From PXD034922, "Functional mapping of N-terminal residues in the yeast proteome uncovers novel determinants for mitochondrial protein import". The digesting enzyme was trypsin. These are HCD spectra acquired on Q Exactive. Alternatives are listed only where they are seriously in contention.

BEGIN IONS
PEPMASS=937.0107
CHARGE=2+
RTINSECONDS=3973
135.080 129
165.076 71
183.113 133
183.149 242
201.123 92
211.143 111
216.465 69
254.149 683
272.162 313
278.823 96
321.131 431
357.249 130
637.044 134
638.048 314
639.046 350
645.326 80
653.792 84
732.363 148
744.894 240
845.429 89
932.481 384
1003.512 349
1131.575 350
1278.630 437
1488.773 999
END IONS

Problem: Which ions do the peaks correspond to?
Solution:
mz,ion
1488.773,y14
254.149,b3-H2O
1278.630,y12
932.481,y9
1131.575,y11
1003.512,y10
272.162,b3
183.149,internal LP-CO
744.894,y14++
732.363,y7
183.113,b2-H2O
211.143,internal LP
201.123,b2
645.326,y6

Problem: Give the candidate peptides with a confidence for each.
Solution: LSALPIFQASLSASQSPR
Match probability: 0.99
Alternative assignments: none